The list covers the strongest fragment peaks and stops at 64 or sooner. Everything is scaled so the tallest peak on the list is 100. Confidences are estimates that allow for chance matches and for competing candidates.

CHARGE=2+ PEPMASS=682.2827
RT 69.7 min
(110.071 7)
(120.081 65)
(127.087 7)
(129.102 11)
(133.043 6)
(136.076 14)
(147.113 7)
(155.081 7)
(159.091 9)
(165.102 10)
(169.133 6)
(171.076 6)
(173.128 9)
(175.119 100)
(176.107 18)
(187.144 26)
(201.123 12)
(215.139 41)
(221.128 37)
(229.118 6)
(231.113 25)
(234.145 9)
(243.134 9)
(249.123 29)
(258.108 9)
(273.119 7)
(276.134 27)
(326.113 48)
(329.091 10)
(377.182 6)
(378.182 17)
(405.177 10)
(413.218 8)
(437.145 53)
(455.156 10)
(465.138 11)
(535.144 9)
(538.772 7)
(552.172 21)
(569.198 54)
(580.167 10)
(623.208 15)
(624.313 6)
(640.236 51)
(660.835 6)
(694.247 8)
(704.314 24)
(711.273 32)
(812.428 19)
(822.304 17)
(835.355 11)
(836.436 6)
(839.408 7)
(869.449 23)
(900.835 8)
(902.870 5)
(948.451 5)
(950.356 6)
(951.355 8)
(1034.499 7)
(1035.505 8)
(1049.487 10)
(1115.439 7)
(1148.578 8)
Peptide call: FTFQEAANEC[+47.9847]R - fairly high
Mods: trioxidation on C10
Elemental formula: C56H82N16O22S
Error: -0.1 ppm
Intensity explained: 60%
From protein: Aggrecan core protein (ACAN, P16112)
Position in protein: 264-274
Precursor neutral mass: 1362.551 Da
Order taken from the database: F1-T2, F3-E5
Peak identities: [(175.119, "y(1)+"), (120.081, "immonium F"), (569.198, "y(4)+"), (437.145, "y(3)-H2O+"), (640.236, "y(5)+"), (326.113, "y(2)+"), (221.128, "a(2)+"), (711.273, "y(6)+"), (249.123, "b(2)+"), (276.134, "int FQ"), (231.113, "b(2)-H2O+"), (552.172, "y(4)-NH3+"), (378.182, "b(3)-H2O+"), (822.304, "y(7)-H2O+"), (623.208, "y(5)-NH3+"), (455.156, "y(3)+"), (405.177, "int FQE"), (258.108, "int QE"), (694.247, "y(6)-NH3+"), (951.355, "y(8)-NH3+"), (1115.439, "y(9)+"), (377.182, "int TFQ"), (950.356, "y(8)-H2O+")]

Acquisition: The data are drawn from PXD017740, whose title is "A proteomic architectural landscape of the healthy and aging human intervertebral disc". The sample comes from Homo sapiens. Sample details: material: intervertebral disc; extract: 4M guanidine hydrochloride extract, tryptic peptides; fraction: high pH reversed-phase fraction 2. Digestion protease: trypsin. Acquisition: HCD on Orbitrap Fusion Lumos.